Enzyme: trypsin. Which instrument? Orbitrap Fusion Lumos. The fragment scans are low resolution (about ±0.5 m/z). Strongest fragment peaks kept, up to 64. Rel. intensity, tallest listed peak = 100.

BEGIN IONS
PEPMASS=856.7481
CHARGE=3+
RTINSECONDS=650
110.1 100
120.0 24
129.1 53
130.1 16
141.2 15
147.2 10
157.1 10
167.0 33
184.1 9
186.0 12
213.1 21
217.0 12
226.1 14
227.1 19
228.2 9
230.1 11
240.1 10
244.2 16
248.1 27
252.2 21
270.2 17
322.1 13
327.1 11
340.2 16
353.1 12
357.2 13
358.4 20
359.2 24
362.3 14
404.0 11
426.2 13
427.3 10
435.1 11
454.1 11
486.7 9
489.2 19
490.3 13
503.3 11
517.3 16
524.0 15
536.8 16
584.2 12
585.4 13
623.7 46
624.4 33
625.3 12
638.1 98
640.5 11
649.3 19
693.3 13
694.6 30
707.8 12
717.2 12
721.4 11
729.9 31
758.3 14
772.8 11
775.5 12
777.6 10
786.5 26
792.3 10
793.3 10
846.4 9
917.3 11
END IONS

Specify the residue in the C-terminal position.
Lysine, written K.

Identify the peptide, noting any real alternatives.
KDLC[+57.0215]STNGGFGHLAIFNSC[+57.0215]LQTK (confident, 99%)

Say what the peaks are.
110.1 [imm H], 120.0 [imm F], 129.1 [y1-H2O], 147.2 [y1], 226.1 [b2-H2O], 227.1 [b2-NH3], 230.1 [y2-H2O], 244.2 [b2], 248.1 [y2], 340.2 [b3-NH3], 353.1 [b6++], 357.2 [b3], 489.2 [y4], 517.3 [b4], 638.1 [b12++], 649.3 [y5], 694.6 [b13++], 729.9 [b14++], 786.5 [b15++], 917.3 [b17++]

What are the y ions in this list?
y1, y2, y4 and y5.

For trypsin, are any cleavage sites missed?
1, after K1.

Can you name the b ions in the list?
b2, b3, b4, b6, b12, b13, b14, b15 and b17.